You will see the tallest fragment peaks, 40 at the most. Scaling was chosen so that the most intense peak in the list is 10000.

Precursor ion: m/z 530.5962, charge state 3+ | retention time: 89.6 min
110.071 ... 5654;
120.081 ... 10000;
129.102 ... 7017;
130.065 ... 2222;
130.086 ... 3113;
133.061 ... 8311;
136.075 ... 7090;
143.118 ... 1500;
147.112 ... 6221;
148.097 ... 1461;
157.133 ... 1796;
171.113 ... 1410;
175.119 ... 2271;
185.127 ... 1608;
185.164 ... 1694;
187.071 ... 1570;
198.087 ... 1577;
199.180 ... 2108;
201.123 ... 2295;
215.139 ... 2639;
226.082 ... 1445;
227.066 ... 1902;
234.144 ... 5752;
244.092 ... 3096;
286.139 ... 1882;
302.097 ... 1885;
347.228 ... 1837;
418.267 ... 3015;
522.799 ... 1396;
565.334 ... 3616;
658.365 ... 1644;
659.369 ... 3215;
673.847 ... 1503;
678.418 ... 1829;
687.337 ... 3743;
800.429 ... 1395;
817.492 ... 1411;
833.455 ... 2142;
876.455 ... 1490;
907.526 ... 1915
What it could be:
1. DQNGMHTQLFALSK, 0.99
PTMs: none
Elemental formula: C68H108N20O22S
Mass error: -0.0 ppm
Matched intensity: 55%
Bonds covered: 9 of 13
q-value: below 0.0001
Precursor neutral mass: 1588.767 Da
Residues whose order the peaks leave open: D1-Q2, N3-M5, T7-Q8
Peak identities: 147.112 -> y(1), 234.144 -> y(2), 347.228 -> y(3), 418.267 -> y(4), 565.334 -> y(5), 678.418 -> y(6), 907.526 -> y(8), 522.799 -> y(9) 2+, 673.847 -> y(12) 2+, 244.092 -> b(2), 129.102 -> y(1)-H2O, 130.086 -> y(1)-NH3, 201.123 -> y(4)-NH3 2+, 226.082 -> b(2)-H2O, 227.066 -> b(2)-NH3, 157.133 -> int AL-CO, 185.127 -> int AL, 110.071 -> H immonium, 120.081 -> F immonium

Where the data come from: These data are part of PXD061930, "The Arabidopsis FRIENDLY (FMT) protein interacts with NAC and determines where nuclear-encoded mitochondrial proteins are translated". Sample organism: Arabidopsis thaliana. Experimental condition: material: seedlings; time: 8 days growth, 6 h biotin labelling; medium: liquid medium; extract: streptavidin-purified biotinylated proteins, on-bead trypsin digest. The protease used was trypsin. Tandem mass spectra were obtained on Q Exactive Plus.